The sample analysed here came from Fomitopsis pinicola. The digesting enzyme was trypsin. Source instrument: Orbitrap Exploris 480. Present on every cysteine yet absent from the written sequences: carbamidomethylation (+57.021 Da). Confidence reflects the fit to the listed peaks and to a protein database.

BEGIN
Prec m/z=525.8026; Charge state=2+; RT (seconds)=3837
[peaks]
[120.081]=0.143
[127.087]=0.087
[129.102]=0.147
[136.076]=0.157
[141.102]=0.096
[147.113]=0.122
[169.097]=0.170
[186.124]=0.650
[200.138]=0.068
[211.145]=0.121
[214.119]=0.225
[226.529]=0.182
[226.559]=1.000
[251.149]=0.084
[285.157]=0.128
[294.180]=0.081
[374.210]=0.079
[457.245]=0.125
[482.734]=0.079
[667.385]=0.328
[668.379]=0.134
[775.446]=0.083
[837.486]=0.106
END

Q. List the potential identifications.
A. NVAVPLYFK (firm, 99%)

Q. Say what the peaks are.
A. 120.081 is imm F | 129.102 is y1-H2O | 136.076 is imm Y | 147.113 is y1 | 186.124 is a2 | 211.145 is internal PL | 214.119 is b2 | 285.157 is b3 | 294.180 is y2 | 374.210 is internal PLY | 457.245 is y3 | 667.385 is y5 | 837.486 is y7